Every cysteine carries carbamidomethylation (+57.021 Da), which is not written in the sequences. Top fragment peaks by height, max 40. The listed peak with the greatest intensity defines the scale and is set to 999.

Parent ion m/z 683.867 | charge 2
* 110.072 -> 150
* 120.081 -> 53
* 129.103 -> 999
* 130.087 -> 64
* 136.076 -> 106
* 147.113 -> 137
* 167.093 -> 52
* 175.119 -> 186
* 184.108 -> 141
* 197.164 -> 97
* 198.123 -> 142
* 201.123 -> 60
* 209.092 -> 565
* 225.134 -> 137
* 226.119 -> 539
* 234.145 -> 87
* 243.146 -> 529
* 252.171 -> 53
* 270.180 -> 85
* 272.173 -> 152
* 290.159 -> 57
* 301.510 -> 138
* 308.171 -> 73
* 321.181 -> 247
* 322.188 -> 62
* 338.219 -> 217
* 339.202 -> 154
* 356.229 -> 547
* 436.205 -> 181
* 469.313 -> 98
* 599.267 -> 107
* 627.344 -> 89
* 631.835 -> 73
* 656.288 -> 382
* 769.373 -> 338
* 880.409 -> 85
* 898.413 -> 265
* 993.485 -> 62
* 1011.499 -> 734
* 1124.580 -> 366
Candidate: NKILEIGYDSSK (0.99)
Mods: none | Chemical formula: C60H99N15O21 | Theoretical neutral mass: 1365.7140 Da | Share of listed intensity explained: 74% | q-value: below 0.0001 | Neutral mass: 1365.719 Da | Stretches of unproven order: N1-K2
Ions assigned:
129.103 → y1-H2O
130.087 → y1-NH3
136.076 → Y immonium
147.113 → y1
225.134 → b2-H2O
226.119 → b2-NH3
234.145 → y2
243.146 → b2
321.181 → y3
338.219 → b3-H2O
339.202 → b3-NH3
356.229 → b3
436.205 → y4
469.313 → b4
599.267 → y5
656.288 → y6
769.373 → y7
880.409 → y8-H2O
898.413 → y8
993.485 → y9-H2O
1011.499 → y9
1124.580 → y10

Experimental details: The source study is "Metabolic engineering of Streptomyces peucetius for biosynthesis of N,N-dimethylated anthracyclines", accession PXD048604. Sample organism: Streptomyces peucetius subsp. caesius. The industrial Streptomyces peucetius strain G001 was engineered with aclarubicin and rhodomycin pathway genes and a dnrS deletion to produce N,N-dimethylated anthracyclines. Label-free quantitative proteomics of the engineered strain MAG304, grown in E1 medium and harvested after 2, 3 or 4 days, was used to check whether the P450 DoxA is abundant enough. Proteins were digested with trypsin. Spectra were acquired by HCD fragmentation; the instrument was Q Exactive HF.